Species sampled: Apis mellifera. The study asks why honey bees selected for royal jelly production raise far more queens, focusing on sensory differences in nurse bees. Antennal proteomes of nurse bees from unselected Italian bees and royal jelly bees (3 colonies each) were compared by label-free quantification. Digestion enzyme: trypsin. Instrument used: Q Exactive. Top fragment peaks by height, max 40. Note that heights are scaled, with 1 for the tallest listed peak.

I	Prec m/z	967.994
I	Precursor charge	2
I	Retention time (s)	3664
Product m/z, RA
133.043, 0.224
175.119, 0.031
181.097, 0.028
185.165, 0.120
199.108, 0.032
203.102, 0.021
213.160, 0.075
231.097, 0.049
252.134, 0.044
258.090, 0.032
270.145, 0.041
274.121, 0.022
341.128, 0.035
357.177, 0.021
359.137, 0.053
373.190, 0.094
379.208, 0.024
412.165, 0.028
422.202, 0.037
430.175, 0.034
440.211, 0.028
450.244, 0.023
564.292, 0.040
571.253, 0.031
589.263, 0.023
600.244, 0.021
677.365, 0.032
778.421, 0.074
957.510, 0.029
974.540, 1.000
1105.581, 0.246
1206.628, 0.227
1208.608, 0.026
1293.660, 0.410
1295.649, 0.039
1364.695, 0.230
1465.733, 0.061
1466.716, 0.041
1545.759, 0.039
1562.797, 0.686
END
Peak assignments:
| m/z | ion |
|---|---|
| 133.043 | C(cam) immonium |
| 175.119 | y1 |
| 181.097 | int. PT-H2O |
| 185.165 | a2 |
| 199.108 | int. PT |
| 213.160 | b2 |
| 252.134 | int. PTA-H2O |
| 258.090 | int. C[Carbamidomethyl]P |
| 270.145 | int. PTA |
| 274.121 | int. IC[Carbamidomethyl] |
| 341.128 | int. C[Carbamidomethyl]PT-H2O |
| 357.177 | int. PTAS |
| 359.137 | int. C[Carbamidomethyl]PT |
| 373.190 | b3 |
| 379.208 | y3 |
| 430.175 | int. C[Carbamidomethyl]PTA |
| 450.244 | y4 |
| 564.292 | y5 |
| 589.263 | int. PTASTM |
| 677.365 | y6 |
| 778.421 | y7 |
| 957.510 | y9-NH3 |
| 974.540 | y9 |
| 1105.581 | y10 |
| 1206.628 | y11 |
| 1293.660 | y12 |
| 1364.695 | y13 |
| 1465.733 | y14 |
| 1545.759 | y15-NH3 |
| 1562.797 | y15 |
Peptide: VIC[Carbamidomethyl]PTASTMPVTLNAGFR
Conf.: 0.99
Could also be: none in contention
Matched intensity: 93%
Measured neutral mass: 1933.973 Da